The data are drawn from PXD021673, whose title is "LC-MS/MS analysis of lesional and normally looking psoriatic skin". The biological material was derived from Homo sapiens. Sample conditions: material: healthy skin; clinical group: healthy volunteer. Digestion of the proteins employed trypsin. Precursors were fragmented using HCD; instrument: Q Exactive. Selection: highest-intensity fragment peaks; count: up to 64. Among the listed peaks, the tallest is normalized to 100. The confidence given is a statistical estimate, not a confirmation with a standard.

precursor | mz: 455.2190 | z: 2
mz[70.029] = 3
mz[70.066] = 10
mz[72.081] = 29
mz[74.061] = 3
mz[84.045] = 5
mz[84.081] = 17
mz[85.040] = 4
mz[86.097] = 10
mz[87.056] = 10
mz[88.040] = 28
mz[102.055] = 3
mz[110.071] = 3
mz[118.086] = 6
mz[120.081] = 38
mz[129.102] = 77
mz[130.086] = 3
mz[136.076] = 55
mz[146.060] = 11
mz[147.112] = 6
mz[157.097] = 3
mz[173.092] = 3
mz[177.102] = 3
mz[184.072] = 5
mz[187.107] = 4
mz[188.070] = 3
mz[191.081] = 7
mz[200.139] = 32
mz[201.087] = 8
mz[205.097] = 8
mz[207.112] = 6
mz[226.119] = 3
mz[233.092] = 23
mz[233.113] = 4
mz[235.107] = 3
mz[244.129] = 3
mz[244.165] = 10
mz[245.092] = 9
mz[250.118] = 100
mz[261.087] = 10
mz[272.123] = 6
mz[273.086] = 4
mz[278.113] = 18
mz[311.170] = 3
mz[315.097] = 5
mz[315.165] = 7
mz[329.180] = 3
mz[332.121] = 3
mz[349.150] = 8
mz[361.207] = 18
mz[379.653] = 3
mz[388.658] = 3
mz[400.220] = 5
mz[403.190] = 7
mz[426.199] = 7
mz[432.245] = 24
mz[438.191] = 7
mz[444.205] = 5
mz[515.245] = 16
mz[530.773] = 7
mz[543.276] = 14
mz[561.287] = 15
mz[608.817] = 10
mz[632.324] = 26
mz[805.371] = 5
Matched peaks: 250.12 (a2+), 136.08 (imm(Y)), 200.14 (internal-AK), 72.08 (imm(V)), 88.04 (imm(D)), 632.32 (y6+), 432.25 (y4+), 278.11 (b2+), 361.21 (y3+), 84.08 (imm(K-NH3)), 561.29 (y5+), 543.28 (y5-H2O+), 261.09 (b2-NH3+), 87.06 (a1+), 201.09 (internal-AE), 349.15 (b3+), 315.17 (internal-AKD), 118.09 (y1+), 272.12 (internal-AEA), 207.11 (internal-YA-CO), 400.22 (internal-AEAK), 84.05 (imm(E-H2O)), 233.11 (y2+), 102.06 (imm(E)), 329.18 (internal-EAK), 235.11 (internal-YA), 332.12 (b3-NH3+), 244.13 (internal-KD), 311.17 (internal-EAK-H2O), 173.09 (internal-AE-CO)
Proposed sequence: NYAEAKDV (prob. 99%)
Theoretical neutral mass: 908.4240 Da; Precursor error: -0.6 ppm; Share of listed intensity explained: 59%; Source protein: Albumin (ALB, P02768); Protein's organism: Homo sapiens; Order not fixed by the main ion series: N1-Y2